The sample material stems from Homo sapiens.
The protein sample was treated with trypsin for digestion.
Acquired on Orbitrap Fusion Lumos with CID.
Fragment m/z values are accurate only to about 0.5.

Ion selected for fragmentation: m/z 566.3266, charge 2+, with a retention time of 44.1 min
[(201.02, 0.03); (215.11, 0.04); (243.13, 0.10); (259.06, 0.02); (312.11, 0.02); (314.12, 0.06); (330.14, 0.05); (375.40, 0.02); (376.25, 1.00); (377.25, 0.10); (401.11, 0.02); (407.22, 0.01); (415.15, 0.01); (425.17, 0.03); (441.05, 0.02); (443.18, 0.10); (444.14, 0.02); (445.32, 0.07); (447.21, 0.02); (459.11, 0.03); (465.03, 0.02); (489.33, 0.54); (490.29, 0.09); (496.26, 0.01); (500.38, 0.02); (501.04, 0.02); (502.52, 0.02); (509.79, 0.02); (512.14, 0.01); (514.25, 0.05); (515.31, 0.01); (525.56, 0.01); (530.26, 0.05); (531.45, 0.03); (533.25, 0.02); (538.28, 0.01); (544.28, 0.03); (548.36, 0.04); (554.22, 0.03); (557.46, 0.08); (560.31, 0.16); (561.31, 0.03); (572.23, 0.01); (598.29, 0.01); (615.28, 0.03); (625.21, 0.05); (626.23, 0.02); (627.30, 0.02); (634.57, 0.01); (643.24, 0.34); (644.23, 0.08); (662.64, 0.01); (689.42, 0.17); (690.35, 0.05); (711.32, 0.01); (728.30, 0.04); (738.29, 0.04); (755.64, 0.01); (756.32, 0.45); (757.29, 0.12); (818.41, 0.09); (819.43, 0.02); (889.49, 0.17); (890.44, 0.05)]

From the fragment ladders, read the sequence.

The precursor sits at m/z 566.3266 with charge 2+, so the neutral mass is 1130.639 Da.

y ions in order from the C-terminus, measured from water plus a proton (19.018):
y1 376.25: +357.23 = K(+229.16)
y2 489.33: +113.08 = L/I
y3 560.31: +70.98 = A
y4 689.42: +129.11 = E
y5 818.41: +128.99 = E
y6 889.49: +71.08 = A
Beyond the last y ion, up to the whole peptide (MH+): 242.16 = a gap (could be E + L/I, or N + Q, in either order)

From the N-terminus, the b series, with one proton (1.007) as its origin:
b2 243.13: +242.12 = a gap (could be E + L/I, or N + Q, in either order)
b3 314.12: +70.99 = A
b4 443.18: +129.06 = E
b6 643.24: +200.06 = a gap (could be A + E, or L/I + S, or T + V, in either order)
b7 756.32: +113.08 = L/I
Delta mass, final b ion to full peptide (MH+ minus water): 357.32 = K(+229.16)

Combined: [gap 242.12]AEEALK[TMT6plex]. These steps give only the mass of each gap. L = Leu or Ile.

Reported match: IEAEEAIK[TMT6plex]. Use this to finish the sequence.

The gap of 242.12 is IE, calculated 242.127.
The peptide's calculated mass is 1130.639 Da.

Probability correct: 0.99
Ions assigned:
376.25,y1
489.33,y2
560.31,y3
689.42,y4
818.41,y5
889.49,y6
445.32,y6++
509.79,y7++
243.13,b2
314.12,b3
443.18,b4
643.24,b6
756.32,b7
425.17,b4-H2O
554.22,b5-H2O
625.21,b6-H2O
738.29,b7-H2O
215.11,a2
544.28,a5
615.28,a6
557.46,parent-H2O++
377.25,y1 isotope
444.14,b4 isotope
490.29,y2 isotope
561.31,y3 isotope
626.23,b6-H2O isotope
644.23,b6 isotope
690.35,y4 isotope
757.29,b7 isotope
819.43,y5 isotope
890.44,y6 isotope